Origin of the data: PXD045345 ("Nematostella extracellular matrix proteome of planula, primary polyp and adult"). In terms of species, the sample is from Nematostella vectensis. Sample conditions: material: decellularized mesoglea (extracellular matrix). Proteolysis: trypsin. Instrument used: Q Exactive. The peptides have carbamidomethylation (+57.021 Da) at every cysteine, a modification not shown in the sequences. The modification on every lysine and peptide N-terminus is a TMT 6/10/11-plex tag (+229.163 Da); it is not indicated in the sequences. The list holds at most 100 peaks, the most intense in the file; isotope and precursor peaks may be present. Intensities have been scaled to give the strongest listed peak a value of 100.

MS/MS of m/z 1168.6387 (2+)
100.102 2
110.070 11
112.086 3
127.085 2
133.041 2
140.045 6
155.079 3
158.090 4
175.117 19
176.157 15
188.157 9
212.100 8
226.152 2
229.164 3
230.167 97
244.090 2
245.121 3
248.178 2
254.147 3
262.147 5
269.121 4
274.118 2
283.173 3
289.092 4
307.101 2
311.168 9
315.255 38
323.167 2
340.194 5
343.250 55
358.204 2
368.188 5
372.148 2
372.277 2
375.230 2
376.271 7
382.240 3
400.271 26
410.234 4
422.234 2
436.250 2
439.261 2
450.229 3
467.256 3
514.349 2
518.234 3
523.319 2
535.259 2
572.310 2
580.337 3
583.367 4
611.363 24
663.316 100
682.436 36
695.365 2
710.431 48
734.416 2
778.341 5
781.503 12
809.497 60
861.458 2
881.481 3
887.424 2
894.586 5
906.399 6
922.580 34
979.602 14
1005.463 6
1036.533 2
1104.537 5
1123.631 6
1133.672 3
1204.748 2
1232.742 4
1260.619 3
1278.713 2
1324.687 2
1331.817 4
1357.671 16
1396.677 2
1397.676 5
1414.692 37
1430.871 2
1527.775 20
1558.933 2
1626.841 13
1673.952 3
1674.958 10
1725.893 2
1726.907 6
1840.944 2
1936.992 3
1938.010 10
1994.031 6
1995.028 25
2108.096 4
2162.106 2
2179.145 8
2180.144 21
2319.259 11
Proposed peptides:
- IGPNVVIGPGVVVQDGACLSR (prob. 90%)
Modified residues: only the fixed ones | Share of listed intensity explained: 79% | Backbone bonds with an ion: 18 of 20 | Observed mass: 2335.263 Da | Residues the ladder does not order: P3-N4, G16-A17
Matched peaks: 175.117 = y(1); 262.147 = y(2); 375.230 = y(3); 535.259 = y(4); 663.316 = y(6); 778.341 = y(7); 906.399 = y(8); 1005.463 = y(9); 1104.537 = y(10); 1260.619 = y(12); 1357.671 = y(13); 1414.692 = y(14); 1527.775 = y(15); 1626.841 = y(16); 1936.992 = y(19); 1994.031 = y(20); 343.250 = b(1); 400.271 = b(2); 611.363 = b(4); 710.431 = b(5); 809.497 = b(6); 922.580 = b(7); 979.602 = b(8); 1133.672 = b(10); 1232.742 = b(11); 1331.817 = b(12); 1430.871 = b(13); 1558.933 = b(14); 1673.952 = b(15); 158.090 = y(1)-17; 245.121 = y(2)-17; 358.204 = y(3)-17; 518.234 = y(4)-17; 1396.677 = y(14)-18; 1397.676 = y(14)-17; 315.255 = a(1); 372.277 = a(2); 583.367 = a(4); 682.436 = a(5); 781.503 = a(6); 894.586 = a(7); 1204.748 = a(11); 127.085 = int GP-28; 155.079 = int GP; 212.100 = int PN; 244.090 = int QD; 254.147 = int PGV; 269.121 = int GPN; 274.118 = int CL; 289.092 = int GAC; 311.168 = int PNV; 368.188 = int GPNV; 372.148 = int QDGA; 410.234 = int PNVV; 523.319 = int PNVVI; 580.337 = int PNVVIG; 112.086 = Imm-R-17; 133.041 = Imm-C(cam); 230.167 = tag ion